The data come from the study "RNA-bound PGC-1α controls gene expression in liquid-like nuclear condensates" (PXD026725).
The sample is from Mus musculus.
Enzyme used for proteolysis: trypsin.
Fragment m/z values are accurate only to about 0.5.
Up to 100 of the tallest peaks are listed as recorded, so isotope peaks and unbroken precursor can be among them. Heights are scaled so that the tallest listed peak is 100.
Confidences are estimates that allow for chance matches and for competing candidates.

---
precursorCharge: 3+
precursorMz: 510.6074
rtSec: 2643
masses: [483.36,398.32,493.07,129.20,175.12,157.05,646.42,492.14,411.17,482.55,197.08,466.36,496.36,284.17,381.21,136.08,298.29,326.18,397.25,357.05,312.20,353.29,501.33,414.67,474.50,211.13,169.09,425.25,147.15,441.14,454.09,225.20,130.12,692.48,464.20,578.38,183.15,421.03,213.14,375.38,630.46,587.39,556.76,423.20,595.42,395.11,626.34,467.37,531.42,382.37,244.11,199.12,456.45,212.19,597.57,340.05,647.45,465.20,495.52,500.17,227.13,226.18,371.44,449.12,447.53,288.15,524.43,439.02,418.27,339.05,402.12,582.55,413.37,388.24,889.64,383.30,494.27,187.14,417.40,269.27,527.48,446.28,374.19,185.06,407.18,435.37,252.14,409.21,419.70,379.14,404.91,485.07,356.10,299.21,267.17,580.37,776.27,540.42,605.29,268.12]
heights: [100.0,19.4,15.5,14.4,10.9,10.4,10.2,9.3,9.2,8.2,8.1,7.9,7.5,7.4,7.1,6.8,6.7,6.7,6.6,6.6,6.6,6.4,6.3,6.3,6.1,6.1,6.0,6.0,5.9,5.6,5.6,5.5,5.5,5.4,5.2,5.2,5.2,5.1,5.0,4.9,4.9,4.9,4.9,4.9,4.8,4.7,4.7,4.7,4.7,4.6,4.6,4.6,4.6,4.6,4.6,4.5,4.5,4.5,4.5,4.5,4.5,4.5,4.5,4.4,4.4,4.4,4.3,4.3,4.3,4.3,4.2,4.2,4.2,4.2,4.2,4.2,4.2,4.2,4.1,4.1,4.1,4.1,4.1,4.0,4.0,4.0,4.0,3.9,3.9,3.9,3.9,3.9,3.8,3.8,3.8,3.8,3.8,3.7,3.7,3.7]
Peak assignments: [(147.15, "y1"), (284.17, "y2"), (397.25, "y3"), (157.05, "b2"), (483.36, "b5"), (129.20, "a2 or y1-H2O")]
Sequence: GVNPDASEILHIHK (confidence 99%)
Modifications: none
Monoisotopic mass: 1528.7998 Da
Mass error: +0.4 ppm
Explained intensity: 22%
Bonds covered: 5 of 13
Protein's organism: Mus musculus
Neutral mass: 1528.800 Da
Order taken from the database: G1-V2, N3-D5, A6-H11